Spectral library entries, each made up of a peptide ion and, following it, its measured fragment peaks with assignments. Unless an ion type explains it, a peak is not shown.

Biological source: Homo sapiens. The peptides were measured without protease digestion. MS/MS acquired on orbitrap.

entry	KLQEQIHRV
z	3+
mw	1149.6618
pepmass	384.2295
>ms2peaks
Masse 84.081, Int. 100 <imm K-NH3>
Masse 411.248, Int. 56 <y3>
Masse 86.097, Int. 50 <imm L/I>
Masse 891.480, Int. 30 <y7-H2O>
Masse 84.045, Int. 29 <imm E-H2O>
Masse 524.331, Int. 21 <y4>
Masse 781.435, Int. 21 <y6>
Masse 274.188, Int. 14 <y2>
Masse 892.463, Int. 13 <y7-NH3>
Masse 652.393, Int. 13 <y5>
Masse 1022.583, Int. 12 <y8>
Masse 101.072, Int. 12 <imm Q>
Masse 378.553, Int. 12 <precursor-NH3³⁺>
Masse 206.127, Int. 11 <y3²⁺>
Masse 242.151, Int. 11 <internal LQ>
Masse 110.072, Int. 10 <imm H>
Masse 499.292, Int. 9 <b4>
Masse 102.056, Int. 8 <imm E>
Masse 258.109, Int. 7 <internal QE>
Masse 318.185, Int. 7 <y5-NH3²⁺>
Masse 635.360, Int. 6 <y5-NH3>
Masse 294.169, Int. 5 <internal HR>
Masse 482.267, Int. 5 <b4-NH3>
Masse 353.223, Int. 4 <b3-NH3>
Masse 240.099, Int. 4 <internal QE-H2O>
Masse 610.323, Int. 4 <b5-NH3>
Masse 382.216, Int. 4 <y6-H2O²⁺>
Masse 909.492, Int. 4 <y7>
Masse 455.252, Int. 4 <y7²⁺>
Masse 394.221, Int. 4 <y3-NH3>
Masse 764.414, Int. 3 <y6-NH3>
Est. probability: 99%

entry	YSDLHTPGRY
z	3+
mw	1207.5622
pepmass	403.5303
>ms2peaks
Masse 136.076, Int. 100 <imm Y>
Masse 492.257, Int. 41 <y4>
Masse 712.351, Int. 37 <y6-H2O>
Masse 730.364, Int. 26 <y6>
Masse 110.072, Int. 23 <imm H>
Masse 593.306, Int. 21 <y5>
Masse 1027.494, Int. 18 <b9>
Masse 413.224, Int. 10 <y7-H2O²⁺>
Masse 86.097, Int. 9 <imm L/I>
Masse 523.257, Int. 8 <y9²⁺>
Masse 223.108, Int. 6 <a2>
Masse 251.152, Int. 6 <internal LH>
Masse 453.210, Int. 5 <internal SDLH>
Masse 239.115, Int. 4 <internal HT>
Masse 422.230, Int. 4 <y7²⁺>
Masse 470.740, Int. 4 <y8-H2O²⁺>
Masse 395.204, Int. 4 <y3>
Masse 575.291, Int. 3 <y5-H2O>
Masse 203.067, Int. 2 <internal SD>
Masse 479.742, Int. 2 <y8²⁺>
Masse 505.250, Int. 2 <b9-H2O²⁺>
Est. probability: 99%